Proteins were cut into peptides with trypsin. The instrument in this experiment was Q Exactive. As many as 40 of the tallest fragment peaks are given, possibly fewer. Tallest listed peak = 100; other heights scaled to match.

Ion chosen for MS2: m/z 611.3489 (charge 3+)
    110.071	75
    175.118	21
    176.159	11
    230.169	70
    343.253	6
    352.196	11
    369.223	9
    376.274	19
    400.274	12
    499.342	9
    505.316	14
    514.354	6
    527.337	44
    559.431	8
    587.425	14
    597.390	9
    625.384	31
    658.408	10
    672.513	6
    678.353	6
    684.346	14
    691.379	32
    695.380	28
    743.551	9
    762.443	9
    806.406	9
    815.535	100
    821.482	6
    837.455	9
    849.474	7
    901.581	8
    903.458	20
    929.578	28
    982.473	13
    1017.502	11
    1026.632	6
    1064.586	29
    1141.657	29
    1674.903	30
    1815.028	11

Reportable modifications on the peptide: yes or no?
Yes, as follows: a TMT 6/10/11-plex tag on the N-terminus, a TMT 6/10/11-plex tag on K1 and a TMT 6/10/11-plex tag on K10.

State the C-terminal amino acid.
K, that is, lysine.

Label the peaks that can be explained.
[(376.274, "y_1 +K[TMT6plex]"), (505.316, "y_2 +E"), (691.379, "y_4 +GE"), (806.406, "y_5 +D"), (903.458, "y_6 +P"), (1017.502, "y_7 +N"), (587.425, "b_1 +[TMT6plex]-K[TMT6plex]"), (815.535, "b_3 +LD"), (929.578, "b_4 +N"), (1026.632, "b_5 +P"), (1141.657, "b_6 +D"), (559.431, "a_1"), (672.513, "a_2"), (901.581, "a_4"), (230.169, "intact tag")]

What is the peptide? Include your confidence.
[TMT6plex]-K[TMT6plex]LDNPDGEEK[TMT6plex] (confident, 99%)

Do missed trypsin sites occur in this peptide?
Total missed: 1 (after K1).

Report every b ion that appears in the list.
b1, b3, b4, b5 and b6.

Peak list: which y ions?
y1, y2, y4, y5, y6 and y7.